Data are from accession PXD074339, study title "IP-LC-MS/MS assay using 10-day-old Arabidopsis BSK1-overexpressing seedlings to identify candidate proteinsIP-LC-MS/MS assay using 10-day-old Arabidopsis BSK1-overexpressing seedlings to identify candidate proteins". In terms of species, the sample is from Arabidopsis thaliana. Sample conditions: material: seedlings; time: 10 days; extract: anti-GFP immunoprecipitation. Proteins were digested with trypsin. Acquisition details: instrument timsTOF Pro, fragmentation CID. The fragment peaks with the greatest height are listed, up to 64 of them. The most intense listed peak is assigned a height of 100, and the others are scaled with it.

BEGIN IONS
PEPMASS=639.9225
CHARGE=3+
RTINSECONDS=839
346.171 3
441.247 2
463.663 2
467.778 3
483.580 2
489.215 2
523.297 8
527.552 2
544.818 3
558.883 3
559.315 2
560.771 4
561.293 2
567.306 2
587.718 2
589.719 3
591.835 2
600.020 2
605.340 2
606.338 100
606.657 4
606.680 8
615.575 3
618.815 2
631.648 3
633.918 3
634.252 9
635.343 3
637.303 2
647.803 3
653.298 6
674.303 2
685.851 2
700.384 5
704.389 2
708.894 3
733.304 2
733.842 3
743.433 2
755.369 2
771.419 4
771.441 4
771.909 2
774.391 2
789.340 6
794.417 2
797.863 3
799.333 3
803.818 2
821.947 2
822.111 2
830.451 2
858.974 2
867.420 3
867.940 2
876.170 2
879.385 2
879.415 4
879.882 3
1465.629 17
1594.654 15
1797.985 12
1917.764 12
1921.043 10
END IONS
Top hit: C[Carbamidomethyl]YEC[Carbamidomethyl]GESGHFAREC[Carbamidomethyl]R
Conf.: probable
PTMs: carbamidomethylation on C1, carbamidomethylation on C4 and carbamidomethylation on C14
Calculated monoisotopic mass: 1916.7352 Da
Precursor mass error: +5.4 ppm
Cleavages seen: 4 of 14
Neutral mass: 1916.746 Da
Stretches of unproven order: C1-Y2, G5-F10, A11-R15
Peaks accounted for:
m/z 346.171: y5++
m/z 653.298: y11++
m/z 1465.629: y12
m/z 733.304: y12++
m/z 1594.654: y13
m/z 674.303: y5-NH3
m/z 633.918: p-H2O+++
m/z 634.252: p-NH3+++
m/z 1917.764: p